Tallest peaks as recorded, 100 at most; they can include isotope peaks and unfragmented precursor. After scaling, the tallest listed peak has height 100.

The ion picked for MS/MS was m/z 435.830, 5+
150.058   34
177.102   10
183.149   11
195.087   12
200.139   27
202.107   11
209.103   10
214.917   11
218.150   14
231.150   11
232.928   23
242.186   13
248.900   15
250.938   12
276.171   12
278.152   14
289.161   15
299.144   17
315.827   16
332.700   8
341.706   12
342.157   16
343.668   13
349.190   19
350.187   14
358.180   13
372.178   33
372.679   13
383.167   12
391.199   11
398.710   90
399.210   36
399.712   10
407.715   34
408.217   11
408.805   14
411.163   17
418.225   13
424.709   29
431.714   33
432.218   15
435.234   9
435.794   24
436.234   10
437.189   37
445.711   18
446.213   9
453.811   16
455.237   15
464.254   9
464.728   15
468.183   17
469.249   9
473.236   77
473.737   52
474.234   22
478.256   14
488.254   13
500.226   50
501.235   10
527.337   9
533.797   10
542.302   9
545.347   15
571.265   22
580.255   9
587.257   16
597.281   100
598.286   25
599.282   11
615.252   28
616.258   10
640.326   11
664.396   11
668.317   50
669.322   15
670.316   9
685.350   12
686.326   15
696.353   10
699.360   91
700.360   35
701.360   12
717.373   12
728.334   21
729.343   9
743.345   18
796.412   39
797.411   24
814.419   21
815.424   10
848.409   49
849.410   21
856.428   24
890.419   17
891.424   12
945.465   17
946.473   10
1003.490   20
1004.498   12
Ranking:
  FKDSAHGFLKVPPRMDAKM (prob. 0.99)
Matched intensity: 50%; Bonds covered: 11 of 18; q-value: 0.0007; From protein: Serotransferrin (TF, P02787); Location: 314-332; Observed mass: 2174.114 Da; Order not fixed by the main ion series: F1-K2, S4-H6, K10-V11, P13-D16
Annotated peaks: y(1) +M 150.06; y(2) +K 278.15; y(3) +A 349.19; y(7) 848.41; y(7)++ 424.71; y(8) +P 945.47; y(8)++ 473.24; y(8)+++ 315.83; b(2) +FK 276.17; b(3) +D 391.20; b(6) +SAH 686.33; b(6)++ 343.67; b(7) +G 743.35; b(7)++ 372.18; b(8) +F 890.42; b(8)++ 445.71; b(9) +L 1003.49; y(8)-NH3++ 464.73; b(6)-H2O 668.32; int HGF 342.16; int DSAH 411.16; int HGFL 455.24; int PRMD 500.23; int PRMDA 571.27; int PPRMD 597.28; int PRMDAK 699.36; b(7)++ M+1 372.68; b(8)++ M+1 446.21; y(8)++ M+1 473.74; y(8)++ M+2 474.23; int PRMD M+1 501.24; int PPRMD M+1 598.29; b(6)-H2O M+1 669.32; int PRMDAK M+1 700.36; int PRMDAK M+2 701.36; y(7) M+1 849.41; b(8) M+1 891.42; y(8) M+1 946.47; b(9) M+1 1004.50

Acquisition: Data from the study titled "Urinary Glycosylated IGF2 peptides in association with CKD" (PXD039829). Source organism: Homo sapiens. These peptides were analyzed without prior protease digestion.